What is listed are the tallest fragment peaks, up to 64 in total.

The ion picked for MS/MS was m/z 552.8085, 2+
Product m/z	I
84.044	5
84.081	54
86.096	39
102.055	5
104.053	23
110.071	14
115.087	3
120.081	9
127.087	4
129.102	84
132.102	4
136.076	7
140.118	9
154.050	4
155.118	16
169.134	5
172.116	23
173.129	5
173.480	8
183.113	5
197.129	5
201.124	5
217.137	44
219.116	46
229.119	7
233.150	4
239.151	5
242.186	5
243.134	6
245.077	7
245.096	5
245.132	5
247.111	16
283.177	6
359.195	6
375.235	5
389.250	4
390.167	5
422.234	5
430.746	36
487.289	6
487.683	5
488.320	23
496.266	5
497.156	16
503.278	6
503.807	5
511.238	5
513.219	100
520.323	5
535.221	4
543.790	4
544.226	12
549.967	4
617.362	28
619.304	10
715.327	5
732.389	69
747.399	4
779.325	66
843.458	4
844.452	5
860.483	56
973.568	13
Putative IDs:
#1 MLKDEVRTL [very high, 99%]
Elemental formula: C47H85N13O15S
Error: +1.4 ppm
Share of listed intensity explained: 42%
Bonds covered: 8 of 8
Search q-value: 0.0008
Measured neutral mass: 1103.602 Da
Residues the ladder does not order: none
Explained peaks: 84.044: immonium E-H2O | 84.081: immonium K-NH3 | 86.096: immonium L/I | 102.055: immonium E | 104.053: immonium M | 132.102: y1 | 217.137: a2 | 233.150: y2 | 245.132: b2 | 389.250: y3 | 422.234: y7-NH3++ | 430.746: y7++ | 487.289: y8++ | 488.320: y4 | 617.362: y5 | 732.389: y6 | 843.458: y7-NH3 | 860.483: y7 | 973.568: y8

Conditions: The sample was obtained from Homo sapiens. Experimental condition: run type: fraction series; strain: SK-N-MC expressing HLA-A*02:01; material: cells; health: Ewing sarcoma; treatment: interferon gamma; dose: 100 IU/mL; time: 24 h; extract: HLA class I peptides (bb7.2 immunoprecipitation); fraction: 6. The peptides were measured without protease digestion. Instrument: Orbitrap Fusion, HCD.